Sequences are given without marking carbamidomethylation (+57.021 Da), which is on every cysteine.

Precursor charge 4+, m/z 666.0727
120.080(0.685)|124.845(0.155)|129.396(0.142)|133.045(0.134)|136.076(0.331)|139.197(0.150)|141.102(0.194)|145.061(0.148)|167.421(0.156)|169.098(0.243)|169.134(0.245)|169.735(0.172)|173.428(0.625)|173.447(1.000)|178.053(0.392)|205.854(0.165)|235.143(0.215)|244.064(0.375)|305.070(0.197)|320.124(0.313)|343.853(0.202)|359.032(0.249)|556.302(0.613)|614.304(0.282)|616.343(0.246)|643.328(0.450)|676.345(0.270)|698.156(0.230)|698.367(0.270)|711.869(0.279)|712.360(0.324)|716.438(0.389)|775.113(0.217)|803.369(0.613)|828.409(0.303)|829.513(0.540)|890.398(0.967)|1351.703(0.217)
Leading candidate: APVQFTFSPHGGPVYSVSCSPFHR
Assignment confidence: 90%
Mods: only the fixed ones
Molecular formula: C122H173N33O33S
Bond coverage: 6 of 23
Organism: Mus musculus
Measured neutral mass: 2660.262 Da
Residues whose order the peaks leave open: A1-P2, V3-V14, Y15-V17, P21-R24
Labelled peaks: 120.080 immonium F | 133.045 immonium C(cam) | 136.076 immonium Y | 141.102 a2 | 169.098 b2 | 556.302 y4 | 643.328 y5 | 711.869 b14++ | 803.369 y6 | 828.409 b16-NH3++ | 890.398 y7

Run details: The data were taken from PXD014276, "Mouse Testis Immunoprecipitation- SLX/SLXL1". The sample was obtained from Mus musculus. Sample details: material: testis lysate; treatment: SLX/SLXL1 antibody immunoprecipitation. Protein digestion was performed with trypsin. Fragmentation mode: HCD.